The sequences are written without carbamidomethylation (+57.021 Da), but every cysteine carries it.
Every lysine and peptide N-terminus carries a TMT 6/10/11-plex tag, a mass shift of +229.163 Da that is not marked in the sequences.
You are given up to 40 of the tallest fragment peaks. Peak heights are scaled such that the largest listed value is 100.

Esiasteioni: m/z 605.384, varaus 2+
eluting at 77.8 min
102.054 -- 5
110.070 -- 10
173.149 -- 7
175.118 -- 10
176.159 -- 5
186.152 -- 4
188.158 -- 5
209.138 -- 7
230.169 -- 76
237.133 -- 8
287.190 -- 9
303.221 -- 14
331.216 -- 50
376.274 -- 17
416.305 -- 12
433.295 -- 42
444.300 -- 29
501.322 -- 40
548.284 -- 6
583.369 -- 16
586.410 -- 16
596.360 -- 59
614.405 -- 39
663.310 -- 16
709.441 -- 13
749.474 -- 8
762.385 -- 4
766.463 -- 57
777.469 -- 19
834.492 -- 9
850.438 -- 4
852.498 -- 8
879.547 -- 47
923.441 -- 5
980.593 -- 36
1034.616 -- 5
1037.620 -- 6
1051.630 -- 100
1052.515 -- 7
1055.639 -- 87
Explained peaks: 376.274 y1, 433.295 y2, 596.360 y3, 709.441 y4, 766.463 y5, 879.547 y6, 331.216 b1, 444.300 b2, 501.322 b3, 614.405 b4, 777.469 b5, 834.492 b6, 303.221 a1, 416.305 a2, 586.410 a4, 749.474 a5, 230.169 tag ion
Potential peptides:
1) TLGLYGK | 0.98
Mods: only the fixed ones
Monoisotopic mass: 1208.7535 Da
Share of listed intensity explained: 60%
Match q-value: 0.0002
Order taken from the database: none

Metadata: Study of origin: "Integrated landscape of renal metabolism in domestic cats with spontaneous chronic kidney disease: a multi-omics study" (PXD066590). Source organism: Felis catus. Protease: trypsin. Mass spectrometer used: Orbitrap Fusion Lumos.